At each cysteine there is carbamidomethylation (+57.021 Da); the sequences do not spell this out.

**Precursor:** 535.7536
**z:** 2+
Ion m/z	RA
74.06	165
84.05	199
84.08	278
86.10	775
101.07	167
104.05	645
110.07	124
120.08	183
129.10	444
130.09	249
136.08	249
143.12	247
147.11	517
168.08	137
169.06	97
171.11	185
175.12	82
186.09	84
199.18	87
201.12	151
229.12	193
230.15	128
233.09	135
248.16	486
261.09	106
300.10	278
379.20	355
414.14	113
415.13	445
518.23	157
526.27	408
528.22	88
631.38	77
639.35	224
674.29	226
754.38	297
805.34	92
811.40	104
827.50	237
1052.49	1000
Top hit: QGMDLFMTK (prob. 99%)
Chemical formula: C46H75N11O14S2
Monoisotopic mass: 1069.4936 Da
Backbone bonds with an ion: 7 of 8
From protein: Uncharacterized protein (NEMVEDRAFT_v1g118966, A7SHV1)
Location: 259-267
Protein's organism: Nematostella vectensis
Order not shown by the fragments: Q1-G2
Peaks accounted for: y1 147.11 | y2 248.16 | y3 379.20 | y4 526.27 | y5 639.35 | y6 754.38 | b2 186.09 | y1-18 129.10 | y1-17 130.09 | y2-18 230.15 | b2-18 168.08 | b2-17 169.06 | b3-17 300.10 | b4-18 414.14 | b4-17 415.13 | b5-17 528.22 | b6-18 674.29 | b7-18 805.34 | a1 101.07 | DL-28 internal 201.12 | DL internal 229.12 | MT internal 233.09 | Imm-T 74.06 | Imm-Q-17 84.05 | Imm-K-17 84.08 | Imm-L/I 86.10 | Imm-M 104.05 | Imm-F 120.08

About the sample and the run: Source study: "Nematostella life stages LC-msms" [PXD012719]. Origin (species): Nematostella vectensis. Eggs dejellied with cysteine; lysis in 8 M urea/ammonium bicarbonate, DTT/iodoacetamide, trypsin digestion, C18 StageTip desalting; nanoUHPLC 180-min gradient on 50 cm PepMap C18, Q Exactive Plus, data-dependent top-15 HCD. Digestion: trypsin. Peaks come from MaxQuant's processed lists, in which most multiply charged fragments are given as 1+.